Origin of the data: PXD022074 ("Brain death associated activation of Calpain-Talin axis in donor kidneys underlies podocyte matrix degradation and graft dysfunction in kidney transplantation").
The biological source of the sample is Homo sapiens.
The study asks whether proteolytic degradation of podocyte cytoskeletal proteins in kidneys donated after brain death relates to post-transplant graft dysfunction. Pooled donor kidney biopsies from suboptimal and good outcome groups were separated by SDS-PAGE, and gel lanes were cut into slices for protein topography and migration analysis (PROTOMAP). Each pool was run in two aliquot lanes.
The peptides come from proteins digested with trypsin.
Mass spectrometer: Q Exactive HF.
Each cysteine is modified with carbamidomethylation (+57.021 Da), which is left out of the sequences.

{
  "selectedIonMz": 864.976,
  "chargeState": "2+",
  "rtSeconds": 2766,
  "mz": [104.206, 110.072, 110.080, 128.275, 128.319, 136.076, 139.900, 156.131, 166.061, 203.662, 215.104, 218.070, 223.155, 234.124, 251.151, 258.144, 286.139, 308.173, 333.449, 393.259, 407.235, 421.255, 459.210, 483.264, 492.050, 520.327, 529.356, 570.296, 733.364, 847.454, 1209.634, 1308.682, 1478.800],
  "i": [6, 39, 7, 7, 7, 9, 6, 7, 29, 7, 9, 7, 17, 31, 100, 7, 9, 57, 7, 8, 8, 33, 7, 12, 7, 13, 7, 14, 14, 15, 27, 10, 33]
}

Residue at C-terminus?
It is lysine (K).

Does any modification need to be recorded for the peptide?
No, nothing to report.

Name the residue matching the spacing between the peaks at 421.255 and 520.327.
The interval measures 99.072 and matches valine (V), residue mass 99.068.

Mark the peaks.
483.264,y4
570.296,y5 +S
733.364,y6 +Y
1209.634,y10
1308.682,y11 +V
1478.800,y13 +GL
251.151,b2 +LH
308.173,b3 +G
421.255,b4 +L
520.327,b5 +V
258.144,y2-NH3
223.155,a2
393.259,a4
110.072,imm. H
136.076,imm. Y

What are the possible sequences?
#1 LHGLVTYVIYSHAQK, high, 99%

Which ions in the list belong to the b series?
b2, b3, b4 and b5.

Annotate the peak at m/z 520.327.
mz=520.327; ion=b5; description=the first 5 residues (LHGLV), charge 1+

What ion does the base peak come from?
What appears at m/z 251.151 is b2, namely the first 2 residues (LH), charge 1+.

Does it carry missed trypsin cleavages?
No site was missed.